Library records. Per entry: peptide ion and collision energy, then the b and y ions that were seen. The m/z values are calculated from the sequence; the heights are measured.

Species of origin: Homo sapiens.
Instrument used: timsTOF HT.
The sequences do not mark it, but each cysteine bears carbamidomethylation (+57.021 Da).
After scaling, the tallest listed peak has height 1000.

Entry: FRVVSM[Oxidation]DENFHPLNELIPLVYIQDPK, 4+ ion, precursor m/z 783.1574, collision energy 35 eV
502.314[640] <b(4)>; 536.805[770] <y(9)^2>; 600.335[500] <y(5)>; 689.814[870] <b(11)^2>
763.398[400] <y(6)>; 851.904[710] <b(14)^2>; 862.467[750] <y(7)>; 916.425[1000] <b(15)^2>
972.967[840] <b(16)^2>; 1029.509[560] <b(17)^2>; 1072.604[250] <y(9)>; 1134.578[380] <b(19)^2>

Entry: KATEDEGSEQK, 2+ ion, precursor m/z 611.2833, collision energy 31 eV
301.187[827] <b(3)>; 430.230[867] <b(4)>; 545.257[469] <b(5)>; 548.267[388] <y(5)>
674.299[1000] <b(6)>; 677.310[765] <y(6)>; 731.321[725] <b(7)>; 792.337[408] <y(7)>
921.380[377] <y(8)>; 947.395[806] <b(9)>; 1022.427[623] <y(9)>; 1075.454[531] <b(10)>
1093.464[898] <y(10)>

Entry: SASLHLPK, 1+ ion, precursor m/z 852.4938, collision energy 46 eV
357.250[1000] <y(3)>; 494.309[354] <y(4)>; 496.251[865] <b(5)>; 607.393[604] <y(5)>
609.336[719] <b(6)>

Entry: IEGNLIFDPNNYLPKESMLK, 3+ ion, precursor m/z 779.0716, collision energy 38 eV
260.197[1000] <y(2)>; 416.733[626] <y(7)^2>; 478.269[800] <y(4)>; 527.282[854] <b(5)>
607.312[626] <y(5)>; 640.366[533] <b(6)>; 717.376[920] <y(12)^2>; 832.460[747] <y(7)>
848.424[880] <y(14)^2>; 945.544[560] <y(8)>; 1018.530[560] <y(17)^2>; 1038.509[987] <b(18)^2>
1108.607[707] <y(9)>; 1111.562[947] <y(19)^2>

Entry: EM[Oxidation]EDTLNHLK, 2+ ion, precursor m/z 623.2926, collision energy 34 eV
277.085[202] <b(2)>; 397.256[130] <y(3)>; 406.128[290] <b(3)>; 511.299[1000] <y(4)>
624.383[270] <y(5)>; 725.430[497] <y(6)>; 735.287[394] <b(6)>; 840.457[653] <y(7)>
849.329[420] <b(7)>; 969.500[285] <y(8)>; 986.388[181] <b(8)>; 1116.535[290] <y(9)>

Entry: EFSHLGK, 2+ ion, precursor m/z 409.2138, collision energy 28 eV
204.134[103] <y(2)>; 277.118[40] <b(2)>; 317.218[872] <y(3)>; 364.150[69] <b(3)>
454.277[437] <y(4)>; 501.209[183] <b(4)>; 541.309[1000] <y(5)>; 614.293[52] <b(5)>
671.315[148] <b(6)>; 688.378[331] <y(6)>

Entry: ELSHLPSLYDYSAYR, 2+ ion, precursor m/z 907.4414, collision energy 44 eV
338.182[278] <y(2)>; 467.225[439] <b(4)>; 580.309[1000] <b(5)>; 659.315[161] <y(5)>
774.342[110] <y(6)>; 937.405[125] <y(7)>; 1137.521[157] <y(9)>; 1155.568[196] <b(10)>
1234.574[286] <y(10)>; 1347.658[161] <y(11)>